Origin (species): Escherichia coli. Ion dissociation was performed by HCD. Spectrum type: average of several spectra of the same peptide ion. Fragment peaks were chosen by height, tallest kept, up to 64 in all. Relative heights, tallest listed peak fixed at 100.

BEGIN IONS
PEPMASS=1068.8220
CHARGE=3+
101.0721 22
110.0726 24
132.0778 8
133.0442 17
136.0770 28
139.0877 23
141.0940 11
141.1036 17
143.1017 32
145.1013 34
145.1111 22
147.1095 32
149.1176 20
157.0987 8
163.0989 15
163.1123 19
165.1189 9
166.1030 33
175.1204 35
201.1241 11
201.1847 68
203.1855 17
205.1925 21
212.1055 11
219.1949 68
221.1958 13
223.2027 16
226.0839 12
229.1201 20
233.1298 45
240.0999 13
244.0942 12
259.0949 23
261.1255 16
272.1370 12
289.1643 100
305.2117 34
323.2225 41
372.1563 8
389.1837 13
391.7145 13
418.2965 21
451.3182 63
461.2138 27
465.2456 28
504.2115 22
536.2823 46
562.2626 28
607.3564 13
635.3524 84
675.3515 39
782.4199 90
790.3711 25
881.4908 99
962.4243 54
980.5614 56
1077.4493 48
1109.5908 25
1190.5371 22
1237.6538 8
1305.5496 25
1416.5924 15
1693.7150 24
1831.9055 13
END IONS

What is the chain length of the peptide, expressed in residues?
25 amino acid residues.

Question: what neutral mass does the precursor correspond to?
(m/z − 1.00728) × 3 = 3203.444 Da.

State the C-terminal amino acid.
R, that is, arginine.

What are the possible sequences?
1. [iTRAQ8plex]-C[Carbamidomethyl]AVFVVEQNC[Carbamidomethyl]PYQDIDGDDLTGDNR: 99%

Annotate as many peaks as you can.
101.07 = imm(Q), 133.04 = imm(C(cam)), 136.08 = imm(Y), 175.12 = y1, 201.12 = internal-VE-CO, 229.12 = internal-VE, 233.13 = internal-PY-CO, 244.09 = internal-QD, 261.13 = internal-PY, 272.14 = y2-NH3, 289.16 = y2, 305.21 = tag ion, 372.16 = internal-EQN, 389.18 = internal-PYQ, 461.21 = y4, 465.25 = b1, 504.21 = internal-PYQD, 536.28 = b2, 562.26 = y5, 607.36 = a3, 635.35 = b3, 675.35 = y6, 782.42 = b4, 790.37 = y7, 881.49 = b5, 962.42 = y9, 980.56 = b6, 1077.45 = y10, 1109.59 = b7, 1190.54 = y11, 1237.65 = b8, 1305.55 = y12, 1416.59 = y13-NH3

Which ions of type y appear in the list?
y1, y2, y4, y5, y6, y7, y9, y10, y11 and y12.